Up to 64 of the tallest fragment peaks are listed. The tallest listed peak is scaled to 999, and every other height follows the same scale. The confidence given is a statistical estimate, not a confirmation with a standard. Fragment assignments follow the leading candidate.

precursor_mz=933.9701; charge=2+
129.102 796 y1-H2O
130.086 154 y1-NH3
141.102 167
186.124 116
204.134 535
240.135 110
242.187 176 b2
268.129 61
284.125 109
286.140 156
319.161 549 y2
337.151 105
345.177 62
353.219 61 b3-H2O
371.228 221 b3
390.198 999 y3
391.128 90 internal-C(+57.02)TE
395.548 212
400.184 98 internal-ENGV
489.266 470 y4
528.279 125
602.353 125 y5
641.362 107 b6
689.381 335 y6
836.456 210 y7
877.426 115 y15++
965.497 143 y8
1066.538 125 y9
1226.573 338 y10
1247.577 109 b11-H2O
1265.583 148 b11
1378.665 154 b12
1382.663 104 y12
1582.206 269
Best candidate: IKENGVC(+57.02)TEFSLVAD(+57.02)K
P(correct): 45%
Runners-up: IKENGVC(+57.02)TEFSLVADK(+57.02), probability 30%; other, probability 25%
Measured neutral mass: 1865.926 Da

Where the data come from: Organism of origin: Rattus norvegicus. The sample: method: nanoLC-MS/MS, data-dependent acquisition, label-free. The digest was prepared with trypsin.